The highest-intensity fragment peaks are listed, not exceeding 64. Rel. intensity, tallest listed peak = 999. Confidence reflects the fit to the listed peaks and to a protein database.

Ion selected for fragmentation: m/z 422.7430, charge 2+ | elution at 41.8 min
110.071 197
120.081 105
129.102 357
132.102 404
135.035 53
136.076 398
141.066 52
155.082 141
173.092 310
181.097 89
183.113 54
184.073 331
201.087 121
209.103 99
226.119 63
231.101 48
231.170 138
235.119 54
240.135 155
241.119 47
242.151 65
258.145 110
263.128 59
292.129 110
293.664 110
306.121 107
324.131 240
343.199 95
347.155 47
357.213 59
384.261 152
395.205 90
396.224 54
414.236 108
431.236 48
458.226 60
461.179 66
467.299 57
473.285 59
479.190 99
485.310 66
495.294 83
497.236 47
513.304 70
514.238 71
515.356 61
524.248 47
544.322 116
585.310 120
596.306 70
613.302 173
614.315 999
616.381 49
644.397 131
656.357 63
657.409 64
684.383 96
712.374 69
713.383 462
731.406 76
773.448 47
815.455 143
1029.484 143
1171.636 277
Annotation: 132.102 y1, 173.092 a2, 201.087 b2, 231.170 y2, 384.261 internal-KGVV, 414.236 internal-EKGV, 458.226 b4, 497.236 b5-18, 515.356 y5, 596.306 b6-18, 614.315 b6, 644.397 y6, 713.383 b7, 773.448 y7
Interpretation: AEEKGVVL (prob. 0.99)
Modified residues: none; Elemental formula: C37H65N9O13; Calculated monoisotopic mass: 843.4702 Da; Mass error: +1.5 ppm; Intensity explained: 36%; Species: Homo sapiens

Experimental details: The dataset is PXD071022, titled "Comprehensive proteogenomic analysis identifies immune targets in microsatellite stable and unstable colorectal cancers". Material from Homo sapiens was analysed. The sample: material: primary tumor tissue (large intestine); clinical group: colorectal adenocarcinoma; extract: HLA class I peptides (W6/32 immunoprecipitation). The peptides under study were measured in the absence of a protease digestion step. Instrument = Orbitrap Ascend.